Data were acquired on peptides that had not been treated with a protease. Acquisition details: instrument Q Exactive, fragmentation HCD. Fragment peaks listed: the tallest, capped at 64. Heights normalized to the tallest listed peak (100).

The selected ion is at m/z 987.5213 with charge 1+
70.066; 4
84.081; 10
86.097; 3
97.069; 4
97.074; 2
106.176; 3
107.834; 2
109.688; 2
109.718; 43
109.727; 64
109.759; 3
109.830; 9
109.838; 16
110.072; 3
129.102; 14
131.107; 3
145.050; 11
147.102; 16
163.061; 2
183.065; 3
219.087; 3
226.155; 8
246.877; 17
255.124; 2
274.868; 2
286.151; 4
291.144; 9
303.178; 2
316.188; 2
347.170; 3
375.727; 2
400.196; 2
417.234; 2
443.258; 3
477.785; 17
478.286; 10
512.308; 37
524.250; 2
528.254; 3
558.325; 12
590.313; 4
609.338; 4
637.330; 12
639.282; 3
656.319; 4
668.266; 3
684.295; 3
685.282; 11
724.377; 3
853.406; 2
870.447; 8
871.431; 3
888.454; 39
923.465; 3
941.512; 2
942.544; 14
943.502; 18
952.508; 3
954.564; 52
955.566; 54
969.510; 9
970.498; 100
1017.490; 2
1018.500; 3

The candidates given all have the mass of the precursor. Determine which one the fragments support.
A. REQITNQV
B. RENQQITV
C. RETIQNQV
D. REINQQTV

B - RENQQITV.

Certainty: 95%
Peaks accounted for:
| m/z | ion |
|---|---|
| 286.151 | b_2 |
| 400.196 | b_3 |
| 528.254 | b_4 |
| 656.319 | b_5 |
| 870.447 | b_7 |
| 443.258 | y_4-NH3 |
| 639.282 | b_5-NH3 |
| 969.510 | precursor-H2O |
| 970.498 | precursor-NH3 |
| 86.097 | imm. L/I |